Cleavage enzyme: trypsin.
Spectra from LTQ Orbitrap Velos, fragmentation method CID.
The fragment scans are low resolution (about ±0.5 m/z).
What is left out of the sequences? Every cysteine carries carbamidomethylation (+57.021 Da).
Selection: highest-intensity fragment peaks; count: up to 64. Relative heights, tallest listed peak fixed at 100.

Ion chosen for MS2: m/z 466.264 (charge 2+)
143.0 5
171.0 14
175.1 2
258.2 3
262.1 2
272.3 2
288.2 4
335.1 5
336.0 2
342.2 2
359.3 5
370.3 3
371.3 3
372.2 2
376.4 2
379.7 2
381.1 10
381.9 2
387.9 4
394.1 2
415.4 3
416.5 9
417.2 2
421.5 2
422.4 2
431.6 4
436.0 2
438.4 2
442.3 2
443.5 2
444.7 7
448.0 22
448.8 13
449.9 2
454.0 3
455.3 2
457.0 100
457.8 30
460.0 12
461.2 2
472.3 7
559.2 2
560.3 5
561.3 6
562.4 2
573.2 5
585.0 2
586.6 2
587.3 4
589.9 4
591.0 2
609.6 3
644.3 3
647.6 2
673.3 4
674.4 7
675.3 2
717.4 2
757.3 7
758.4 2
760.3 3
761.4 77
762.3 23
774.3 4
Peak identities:
  175.1 y1 +R
  288.2 y2 +L
  359.3 y3 +A
  472.3 y4 +L
  587.3 y5 +D
  674.4 y6 +S
  761.4 y7 +S
  381.1 y7 2+
  171.0 b2 +AV
  258.2 b3 +S
  460.0 b5 +SD
  573.2 b6 +L
  644.3 b7 +A
  757.3 b8 +L
  143.0 a2
  457.0 precursor-H2O 2+
  461.2 b5 isotope
  675.3 y6 isotope
  758.4 b8 isotope
  762.3 y7 isotope
Potential peptides:
1. AVSSDLALR (firm)
Calculated mass: 930.5134 Da; Measured neutral mass: 930.513 Da; Residues the ladder does not order: A1-V2